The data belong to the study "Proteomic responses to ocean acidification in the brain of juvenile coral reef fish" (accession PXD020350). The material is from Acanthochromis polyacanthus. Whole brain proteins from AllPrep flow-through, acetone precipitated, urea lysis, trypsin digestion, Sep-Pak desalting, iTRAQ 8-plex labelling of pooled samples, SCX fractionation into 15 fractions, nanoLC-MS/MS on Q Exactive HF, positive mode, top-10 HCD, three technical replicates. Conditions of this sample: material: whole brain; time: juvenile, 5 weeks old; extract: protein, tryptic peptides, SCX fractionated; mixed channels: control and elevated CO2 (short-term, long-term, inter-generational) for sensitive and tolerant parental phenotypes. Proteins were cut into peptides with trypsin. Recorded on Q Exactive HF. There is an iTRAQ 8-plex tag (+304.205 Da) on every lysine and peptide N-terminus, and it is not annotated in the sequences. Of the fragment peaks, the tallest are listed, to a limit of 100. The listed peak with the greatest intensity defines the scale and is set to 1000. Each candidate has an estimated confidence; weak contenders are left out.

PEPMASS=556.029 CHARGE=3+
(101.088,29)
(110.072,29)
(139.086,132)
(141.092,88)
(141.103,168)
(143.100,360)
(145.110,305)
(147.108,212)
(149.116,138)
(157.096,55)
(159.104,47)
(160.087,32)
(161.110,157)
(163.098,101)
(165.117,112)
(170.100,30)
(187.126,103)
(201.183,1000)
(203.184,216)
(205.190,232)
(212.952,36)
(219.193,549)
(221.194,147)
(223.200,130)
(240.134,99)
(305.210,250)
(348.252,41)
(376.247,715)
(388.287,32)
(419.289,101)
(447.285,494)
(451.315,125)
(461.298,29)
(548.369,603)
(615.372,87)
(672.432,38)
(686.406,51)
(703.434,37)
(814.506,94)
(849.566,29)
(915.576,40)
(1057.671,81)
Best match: AAPAAKPK
Reliability: 0.99
Molecular formula: C55[13C]21H132N19[15N]3O18
Bonds covered: 6 of 7
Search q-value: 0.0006
Protein match: H1.0 linker histone (A0A3Q1GJE4)
Taxon: Acanthochromis polyacanthus
Observed mass: 1665.065 Da
Peaks accounted for:
- 451.315: y1+ +K
- 548.369: y2+ +P
- 376.247: b1+ +A
- 447.285: b2+ +A
- 615.372: b4+ +PA
- 686.406: b5+ +A
- 348.252: a1+
- 419.289: a2+
- 240.134: APA internal
- 672.432: PAAK internal
- 305.210: cleaved tag